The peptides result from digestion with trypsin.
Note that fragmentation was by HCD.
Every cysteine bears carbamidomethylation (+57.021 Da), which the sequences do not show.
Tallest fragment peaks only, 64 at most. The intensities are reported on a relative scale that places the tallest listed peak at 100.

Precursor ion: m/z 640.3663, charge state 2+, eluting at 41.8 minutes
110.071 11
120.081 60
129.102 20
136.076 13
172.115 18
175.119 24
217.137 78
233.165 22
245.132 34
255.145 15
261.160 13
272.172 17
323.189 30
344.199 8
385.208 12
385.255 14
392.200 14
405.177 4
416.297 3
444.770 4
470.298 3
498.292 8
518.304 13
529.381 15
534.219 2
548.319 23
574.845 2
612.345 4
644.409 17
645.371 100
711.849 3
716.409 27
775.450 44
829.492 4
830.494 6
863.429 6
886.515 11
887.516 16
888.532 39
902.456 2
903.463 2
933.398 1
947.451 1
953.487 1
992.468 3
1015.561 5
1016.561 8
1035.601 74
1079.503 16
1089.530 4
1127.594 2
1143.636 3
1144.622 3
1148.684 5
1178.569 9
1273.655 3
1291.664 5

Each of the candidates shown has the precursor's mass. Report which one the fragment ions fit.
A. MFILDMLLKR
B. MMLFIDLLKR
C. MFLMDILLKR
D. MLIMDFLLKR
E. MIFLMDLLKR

It is E, MIFLMDLLKR.

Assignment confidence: 99%
Fragment annotation: 120.081 immonium F, 175.119 y1, 217.137 a2, 233.165 internal IF-CO, 245.132 b2, 261.160 internal IF, 392.200 b3, 416.297 y3, 444.770 y7++, 470.298 internal DLLK, 518.304 y8++, 529.381 y4, 574.845 y9++, 644.409 y5, 775.450 y6, 888.532 y7, 1035.601 y8, 1148.684 y9